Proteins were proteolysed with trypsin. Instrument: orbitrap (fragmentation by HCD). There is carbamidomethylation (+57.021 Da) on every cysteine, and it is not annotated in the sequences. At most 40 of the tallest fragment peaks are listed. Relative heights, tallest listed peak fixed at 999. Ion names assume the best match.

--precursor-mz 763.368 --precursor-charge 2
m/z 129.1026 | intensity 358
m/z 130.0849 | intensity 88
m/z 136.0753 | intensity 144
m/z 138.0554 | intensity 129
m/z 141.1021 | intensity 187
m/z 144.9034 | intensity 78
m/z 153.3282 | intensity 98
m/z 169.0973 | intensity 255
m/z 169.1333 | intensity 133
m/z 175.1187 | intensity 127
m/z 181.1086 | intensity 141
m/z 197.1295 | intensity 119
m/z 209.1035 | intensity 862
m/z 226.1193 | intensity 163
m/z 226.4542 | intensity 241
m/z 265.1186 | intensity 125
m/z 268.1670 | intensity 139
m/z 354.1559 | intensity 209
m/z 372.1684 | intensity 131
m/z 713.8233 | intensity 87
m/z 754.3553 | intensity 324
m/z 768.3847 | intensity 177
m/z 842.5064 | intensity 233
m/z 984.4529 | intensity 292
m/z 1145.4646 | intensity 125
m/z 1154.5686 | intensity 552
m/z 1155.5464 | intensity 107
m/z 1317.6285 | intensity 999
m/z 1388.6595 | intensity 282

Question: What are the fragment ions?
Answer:
y1 +R	175.1187
y6	768.3847
y8 +TD	984.4529
y10 +GL	1154.5686
y11 +Y	1317.6285
y12 +A	1388.6595
b2 +HA	209.1035
b3 +Y	372.1684
b3-H2O	354.1559
a2	181.1086
precursor-H2O^2	754.3553
internal TY	265.1186
imm(Y)	136.0753

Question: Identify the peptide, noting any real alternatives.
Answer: HAYGLTDETVTYR
How sure: confident

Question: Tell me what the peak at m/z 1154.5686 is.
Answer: Peak m/z 1154.5686 -> y10: the last 10 residues (GLTDETVTYR), charge 1+.

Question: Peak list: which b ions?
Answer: b2 and b3.

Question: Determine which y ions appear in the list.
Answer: y1, y6, y8, y10, y11 and y12.

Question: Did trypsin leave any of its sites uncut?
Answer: Count: 0.